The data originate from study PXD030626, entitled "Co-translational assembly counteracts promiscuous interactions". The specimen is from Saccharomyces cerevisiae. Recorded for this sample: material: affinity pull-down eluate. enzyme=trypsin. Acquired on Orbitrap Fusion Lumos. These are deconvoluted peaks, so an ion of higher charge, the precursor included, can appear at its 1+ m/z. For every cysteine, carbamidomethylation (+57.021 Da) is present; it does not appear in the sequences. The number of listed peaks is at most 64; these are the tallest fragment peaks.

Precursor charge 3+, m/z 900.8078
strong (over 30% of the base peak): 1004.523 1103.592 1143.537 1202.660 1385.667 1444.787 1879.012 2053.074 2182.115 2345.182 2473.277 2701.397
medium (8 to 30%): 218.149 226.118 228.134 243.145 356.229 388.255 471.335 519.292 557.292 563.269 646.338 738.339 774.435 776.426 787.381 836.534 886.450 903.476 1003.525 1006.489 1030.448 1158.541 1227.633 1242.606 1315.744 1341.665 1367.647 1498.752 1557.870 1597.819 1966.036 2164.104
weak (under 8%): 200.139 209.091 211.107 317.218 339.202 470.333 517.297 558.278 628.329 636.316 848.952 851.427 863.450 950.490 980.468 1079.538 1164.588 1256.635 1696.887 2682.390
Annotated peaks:
a2	200.14
b2-NH3	211.11
y2	218.15
b2	228.13
NK internal	243.15
y3	317.22
b3-NH3	339.20
b3	356.23
y4	388.26
y5	517.30
b4	519.29
b10-H2O++	563.27
y6-H2O	628.33
y6	646.34
y7	774.44
b15++	848.95
y8-NH3	886.45
y8	903.48
y9	1004.52
b9	1006.49
y10	1103.59
b10	1143.54
y21-NH3++	1164.59
y11	1202.66
b11	1256.64
y12	1315.74
b12-H2O	1367.65
b12	1385.67
y13	1444.79
b13	1498.75
y14	1557.87
b14	1597.82
b15	1696.89
y17	1879.01
y18	1966.04
y19	2053.07
y20-H2O	2164.10
y20	2182.12
y21	2345.18
y22	2473.28
Best hit: INKYESSPSHIELVVTEKEEAVAK
Assignment confidence: high, 99%
Mods: none
Formula: C119H194N30O41
Monoisotopic mass: 2699.4018 Da
Bonds covered: 20 of 23
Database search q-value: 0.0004
Measured neutral mass: 2699.402 Da